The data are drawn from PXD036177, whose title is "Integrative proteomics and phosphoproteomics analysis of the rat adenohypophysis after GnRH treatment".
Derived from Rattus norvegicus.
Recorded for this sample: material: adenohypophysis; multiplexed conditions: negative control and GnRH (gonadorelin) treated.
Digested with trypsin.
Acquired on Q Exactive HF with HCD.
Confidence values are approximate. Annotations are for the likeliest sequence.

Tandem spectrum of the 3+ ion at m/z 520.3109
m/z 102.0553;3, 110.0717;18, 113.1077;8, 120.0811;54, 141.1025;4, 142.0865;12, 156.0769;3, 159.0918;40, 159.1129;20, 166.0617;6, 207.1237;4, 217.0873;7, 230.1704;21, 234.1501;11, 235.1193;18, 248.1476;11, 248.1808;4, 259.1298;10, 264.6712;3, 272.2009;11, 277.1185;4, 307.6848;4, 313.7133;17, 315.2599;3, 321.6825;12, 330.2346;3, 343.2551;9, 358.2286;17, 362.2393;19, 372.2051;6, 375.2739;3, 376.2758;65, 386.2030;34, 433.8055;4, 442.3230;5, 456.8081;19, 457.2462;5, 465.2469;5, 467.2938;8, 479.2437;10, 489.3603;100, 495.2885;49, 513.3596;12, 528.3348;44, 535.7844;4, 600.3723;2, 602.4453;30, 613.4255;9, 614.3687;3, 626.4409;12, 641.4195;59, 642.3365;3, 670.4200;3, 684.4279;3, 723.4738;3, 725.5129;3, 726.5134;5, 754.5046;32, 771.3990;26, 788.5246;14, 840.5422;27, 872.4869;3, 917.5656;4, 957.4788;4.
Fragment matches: 376.2758 y1 +K(tmt), 489.3603 y2 +L, 602.4453 y3 +L, 788.5246 y4 +W, 917.5656 y5 +E, 358.2286 b1 +(tmt)-Q, 495.2885 b2 +H, 248.1476 b2++, 321.6825 b3++ +F, 771.3990 b4 +E, 386.2030 b4++, 957.4788 b5 +W, 479.2437 b5++, 535.7844 b6++ +L, 330.2346 a1, 467.2938 a2, 277.1185 internal FE, 102.0553 imm. E, 110.0717 imm. H, 120.0811 imm. F, 159.0918 imm. W, 230.1704 intact tag
Peptide call: (tmt)-QHFEWLLK(tmt)
Confidence in the match: secure, 99%
Other possibilities: none
Error: +2.3 ppm; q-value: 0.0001; Protein's organism: Rattus norvegicus